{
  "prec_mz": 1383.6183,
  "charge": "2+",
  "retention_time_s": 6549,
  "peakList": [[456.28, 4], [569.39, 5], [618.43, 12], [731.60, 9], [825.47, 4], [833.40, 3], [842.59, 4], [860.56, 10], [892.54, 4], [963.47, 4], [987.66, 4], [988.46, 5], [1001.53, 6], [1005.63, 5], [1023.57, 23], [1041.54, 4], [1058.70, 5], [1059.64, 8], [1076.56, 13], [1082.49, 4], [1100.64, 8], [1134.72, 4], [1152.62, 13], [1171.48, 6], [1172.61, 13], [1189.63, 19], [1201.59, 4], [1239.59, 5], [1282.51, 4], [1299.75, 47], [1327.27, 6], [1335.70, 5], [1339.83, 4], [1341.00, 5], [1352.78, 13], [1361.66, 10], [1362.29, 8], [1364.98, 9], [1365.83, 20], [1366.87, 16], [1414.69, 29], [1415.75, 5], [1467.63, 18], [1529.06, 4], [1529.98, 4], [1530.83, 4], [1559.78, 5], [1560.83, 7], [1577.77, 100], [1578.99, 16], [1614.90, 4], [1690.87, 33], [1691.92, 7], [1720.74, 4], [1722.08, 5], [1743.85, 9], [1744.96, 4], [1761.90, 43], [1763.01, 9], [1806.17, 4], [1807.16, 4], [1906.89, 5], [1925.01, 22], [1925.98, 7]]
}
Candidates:
1) LPENDC[Carbamidomethyl]LYAIYDFEYEINGNEGK	99%
Molecular formula: C123H176N28O43S | Monoisotopic mass: 2765.2167 Da | Precursor mass error: +1.9 ppm
Matched peaks: 618.43 = y6; 731.60 = y7; 860.56 = y8; 1023.57 = y9; 1152.62 = y10; 1299.75 = y11; 1414.69 = y12; 1577.77 = y13; 1690.87 = y14; 1761.90 = y15; 1925.01 = y16; 1327.27 = y22++; 569.39 = b5; 1076.56 = b9; 1189.63 = b10; 1352.78 = b11; 1467.63 = b12; 1614.90 = b13; 1743.85 = b14; 1906.89 = b15; 1134.72 = y10-H2O; 1559.78 = y13-H2O; 1560.83 = y13-NH3; 825.47 = b7-NH3; 987.66 = b8-H2O; 988.46 = b8-NH3; 1058.70 = b9-H2O; 1059.64 = b9-NH3; 1172.61 = b10-NH3; 1335.70 = b11-NH3; 1415.75 = y12 isotope; 1691.92 = y14 isotope; 1763.01 = y15 isotope; 1925.98 = y16 isotope

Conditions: The sample analysed here came from Saccharomyces cerevisiae. The study looks for older proteins that are asymmetrically kept by budding yeast mother cells during division. Cells were synchronized in G1 with alpha-factor mating pheromone, then grown through one cycle while newly made proteins were labelled with a stable isotope amino acid. Mother and daughter cells were then separated and analysed in three datasets, each split into fractions. The protease used was trypsin. Which instrument? LTQ Orbitrap. Expect fragment mass errors of up to 0.5 m/z.